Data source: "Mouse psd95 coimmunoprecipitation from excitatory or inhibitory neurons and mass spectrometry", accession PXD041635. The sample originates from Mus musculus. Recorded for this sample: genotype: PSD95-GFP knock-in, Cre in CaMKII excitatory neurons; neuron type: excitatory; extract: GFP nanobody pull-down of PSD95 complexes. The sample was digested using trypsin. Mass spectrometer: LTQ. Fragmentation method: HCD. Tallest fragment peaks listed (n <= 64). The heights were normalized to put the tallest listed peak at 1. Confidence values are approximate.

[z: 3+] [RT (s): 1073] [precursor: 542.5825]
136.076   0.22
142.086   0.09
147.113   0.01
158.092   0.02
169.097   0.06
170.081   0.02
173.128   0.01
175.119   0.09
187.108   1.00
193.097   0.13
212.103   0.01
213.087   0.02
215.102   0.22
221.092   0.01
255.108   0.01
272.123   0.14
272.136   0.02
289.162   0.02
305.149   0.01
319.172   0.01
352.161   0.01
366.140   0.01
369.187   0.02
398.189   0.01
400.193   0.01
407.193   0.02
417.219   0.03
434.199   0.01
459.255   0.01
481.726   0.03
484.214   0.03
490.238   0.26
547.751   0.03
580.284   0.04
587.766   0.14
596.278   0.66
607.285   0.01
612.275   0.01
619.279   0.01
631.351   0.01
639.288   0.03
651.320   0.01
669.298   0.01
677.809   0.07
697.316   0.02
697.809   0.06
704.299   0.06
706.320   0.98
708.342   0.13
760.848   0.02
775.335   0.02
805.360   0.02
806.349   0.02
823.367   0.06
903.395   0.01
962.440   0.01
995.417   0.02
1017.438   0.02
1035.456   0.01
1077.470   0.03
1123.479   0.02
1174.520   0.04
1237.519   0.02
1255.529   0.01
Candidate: DVGYPN[+0.9840]RDGAYQNR [99%]
Modifications: deamidation on N6
Formula: C68H100N22O25
Calculated mass: 1624.7230 Da
Precursor mass error: +1.6 ppm
Share of listed intensity explained: 88%
Backbone bonds with an ion: 12 of 13
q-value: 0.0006
Protein match: IQ motif and SEC7 domain-containing protein 2 (Iqsec2, Q5DU25)
Observed mass: 1624.726 Da
Stretches of unproven order: D1-V2
Peak identities:
136.08  imm(Y)
158.09  y1-17
175.12  y1
187.11  a2
193.10  int(GY-28)
213.09  int(PN[+0.9840])
215.10  b2
221.09  int(GY)
272.12  b3
272.14  y2-17
289.16  y2
369.19  int(PN[+0.9840]R)
400.19  y3-17
417.22  y3
481.73  y8-17(2+)
484.21  int(PN[+0.9840]RD)
490.24  y8(2+)
547.75  y9(2+)
580.28  y4
587.77  y10-17(2+)
596.28  y10(2+)
612.28  int(PN[+0.9840]RDGA)
651.32  y5
677.81  y11(2+)
697.32  y12-18(2+)
697.81  y12-17(2+)
706.32  y12(2+)
708.34  y6
805.36  y7-18
806.35  y7-17
823.37  y7
962.44  y8-17
1077.47  y9-17
1174.52  y10-17